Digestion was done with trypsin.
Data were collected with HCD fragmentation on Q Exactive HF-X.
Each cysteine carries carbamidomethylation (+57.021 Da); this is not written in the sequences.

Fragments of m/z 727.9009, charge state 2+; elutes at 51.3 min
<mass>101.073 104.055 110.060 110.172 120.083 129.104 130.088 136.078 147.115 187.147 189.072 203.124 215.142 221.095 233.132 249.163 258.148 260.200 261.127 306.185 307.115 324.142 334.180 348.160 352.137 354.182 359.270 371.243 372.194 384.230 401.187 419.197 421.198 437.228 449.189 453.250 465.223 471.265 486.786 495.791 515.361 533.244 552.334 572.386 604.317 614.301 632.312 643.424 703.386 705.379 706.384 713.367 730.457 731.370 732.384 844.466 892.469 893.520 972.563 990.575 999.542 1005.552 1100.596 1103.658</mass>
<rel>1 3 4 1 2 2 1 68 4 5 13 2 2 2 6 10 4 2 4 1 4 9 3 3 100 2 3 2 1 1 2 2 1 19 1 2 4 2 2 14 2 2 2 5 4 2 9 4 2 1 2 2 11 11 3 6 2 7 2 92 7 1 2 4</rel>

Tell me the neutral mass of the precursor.
1453.787 Da, i.e. (m/z − 1.00728) × 2.

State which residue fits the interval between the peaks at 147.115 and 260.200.
Observed 113.085, residue mass 113.084, matched to leucine or isoleucine (L/I).

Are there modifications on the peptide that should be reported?
No modifications to list.

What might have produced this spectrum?
MGYIPYSAGGVVIK
Chance of being right: 0.99
Alternatives: none

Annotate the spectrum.
y1 at 147.115, y2 at 260.200, y3 at 359.270, y5 at 515.361, y6 at 572.386, y7 at 643.424, y8 at 730.457, y9 at 893.520, y10 at 990.575, y10++ at 495.791, y11 at 1103.658, y11++ at 552.334, b2 at 189.072, b3 at 352.137, b4 at 465.223, y1-H2O at 129.104, y1-NH3 at 130.088, y10-H2O at 972.563, y10-H2O++ at 486.786, a3 at 324.142, a4 at 437.228, internal GY at 221.095, internal PY-CO at 233.132, internal PY at 261.127, internal GYI at 334.180, internal PYS at 348.160, internal PYSA at 419.197, internal PYSAGG at 533.244, immonium M at 104.055, immonium Y at 136.078

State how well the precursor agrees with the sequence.
theoretical_mz=727.8892; error=+16.0 ppm.